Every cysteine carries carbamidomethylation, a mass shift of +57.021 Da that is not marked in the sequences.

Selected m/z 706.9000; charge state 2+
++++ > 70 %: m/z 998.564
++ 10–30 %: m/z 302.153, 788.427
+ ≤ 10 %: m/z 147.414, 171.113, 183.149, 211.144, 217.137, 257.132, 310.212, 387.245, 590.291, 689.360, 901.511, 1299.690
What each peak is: 590.291 is y5, 689.360 is y6, 788.427 is y7, 901.511 is y8, 998.564 is y9, 171.113 is b2, 302.153 is b3, 183.149 is IP-CO internal, 211.144 is IP internal, 310.212 is PIV internal
Possible sequences:
1) IGMIPIVVEQTGR (prob. 50%)
2) LGMIPIVVEQTGR (prob. 50%)
Leucine and isoleucine cannot be told apart here.
Observed mass: 1411.785 Da

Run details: Species listed for the study: Spodoptera frugiperda and Trichoplusia ni. Conditions of this sample: strain: High Five; material: cells; extract: tryptic peptides, high pH reversed-phase prefractionated; method: MaxQuant Andromeda peak list, HCD FTMS. The peptides result from digestion with trypsin. Fragment peaks have been charge-reduced to 1+ wherever their charge could be determined.